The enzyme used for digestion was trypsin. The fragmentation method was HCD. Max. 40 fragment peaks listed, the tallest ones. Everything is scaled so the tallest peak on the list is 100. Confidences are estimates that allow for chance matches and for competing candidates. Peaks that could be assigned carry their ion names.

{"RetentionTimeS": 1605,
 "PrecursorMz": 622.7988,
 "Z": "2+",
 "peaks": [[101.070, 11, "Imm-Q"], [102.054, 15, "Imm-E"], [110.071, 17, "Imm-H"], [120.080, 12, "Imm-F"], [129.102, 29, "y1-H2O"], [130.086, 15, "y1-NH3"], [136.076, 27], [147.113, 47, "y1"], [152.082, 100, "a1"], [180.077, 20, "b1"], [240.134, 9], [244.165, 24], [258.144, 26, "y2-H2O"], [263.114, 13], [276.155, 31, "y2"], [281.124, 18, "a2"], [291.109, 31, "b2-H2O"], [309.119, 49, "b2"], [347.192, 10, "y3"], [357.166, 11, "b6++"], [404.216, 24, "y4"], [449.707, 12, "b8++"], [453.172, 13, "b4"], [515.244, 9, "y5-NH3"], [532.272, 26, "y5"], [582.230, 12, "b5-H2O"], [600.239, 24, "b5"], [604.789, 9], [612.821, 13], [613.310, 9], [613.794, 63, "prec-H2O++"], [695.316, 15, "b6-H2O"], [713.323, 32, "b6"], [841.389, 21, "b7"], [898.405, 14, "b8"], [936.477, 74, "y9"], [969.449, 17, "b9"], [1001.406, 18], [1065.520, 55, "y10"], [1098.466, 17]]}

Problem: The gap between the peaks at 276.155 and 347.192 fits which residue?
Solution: Subtraction gives 71.037, which matches the residue mass of alanine (A) (71.037).

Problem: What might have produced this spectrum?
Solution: [+42.0106]-HEGSFIQGAEK, 0.99

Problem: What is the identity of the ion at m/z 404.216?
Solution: m/z 404.216 represents y4, namely the last 4 residues (GAEK), charge 1+.

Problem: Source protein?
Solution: Complement component C6 (C6, P13671), residues 429 to 439.